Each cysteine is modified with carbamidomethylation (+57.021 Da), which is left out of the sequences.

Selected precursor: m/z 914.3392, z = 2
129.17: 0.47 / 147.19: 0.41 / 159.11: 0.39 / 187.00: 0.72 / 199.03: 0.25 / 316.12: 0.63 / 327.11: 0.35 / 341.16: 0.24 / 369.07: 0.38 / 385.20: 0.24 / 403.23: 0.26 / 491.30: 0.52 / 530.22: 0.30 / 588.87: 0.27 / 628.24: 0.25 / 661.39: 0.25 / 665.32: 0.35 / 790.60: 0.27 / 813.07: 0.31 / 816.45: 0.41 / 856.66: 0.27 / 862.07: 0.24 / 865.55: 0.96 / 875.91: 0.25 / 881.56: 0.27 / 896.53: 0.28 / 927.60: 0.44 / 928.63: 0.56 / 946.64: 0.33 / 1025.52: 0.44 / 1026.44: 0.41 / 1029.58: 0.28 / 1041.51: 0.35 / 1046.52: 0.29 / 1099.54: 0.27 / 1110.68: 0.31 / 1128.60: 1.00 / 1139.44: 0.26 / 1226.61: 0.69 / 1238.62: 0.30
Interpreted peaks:
147.19	y1+
1139.44	y10+
1226.61	y11+
856.66	y16++
187.00	b2+
316.12	b3+
403.23	b4+
129.17	y1-H2O+
491.30	y5-H3PO4+
665.32	y7-H3PO4+
881.56	y9-H3PO4+
1041.51	y10-H3PO4+
1128.60	y11-H3PO4+
385.20	b4-H2O+
159.11	a2+
661.39	a7+
865.55	p-H3PO4++
Proposed peptides:
1. DAESAQSCTDSSGS(ph)FAK - 75%
2. DAESAQSCTDS(ph)SGSFAK - 10%
3. DAESAQSCTDSS(ph)GSFAK - 10%
Same sequence; the site is what is uncertain.
Protein's organism: Homo sapiens
Measured neutral mass: 1826.664 Da

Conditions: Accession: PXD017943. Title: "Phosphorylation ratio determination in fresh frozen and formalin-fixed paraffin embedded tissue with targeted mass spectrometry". Taxon: Homo sapiens. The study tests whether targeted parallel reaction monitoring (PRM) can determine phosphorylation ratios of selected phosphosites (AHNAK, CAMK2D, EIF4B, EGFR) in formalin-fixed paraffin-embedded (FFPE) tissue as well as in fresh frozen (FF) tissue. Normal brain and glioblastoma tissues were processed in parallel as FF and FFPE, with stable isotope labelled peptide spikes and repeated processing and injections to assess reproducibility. The sample: material: fresh frozen brain tissue; clinical group: glioblastoma multiforme. For these measurements the instrument was Orbitrap Fusion Lumos. Low-resolution MS/MS; allow 0.5 m/z on fragment masses.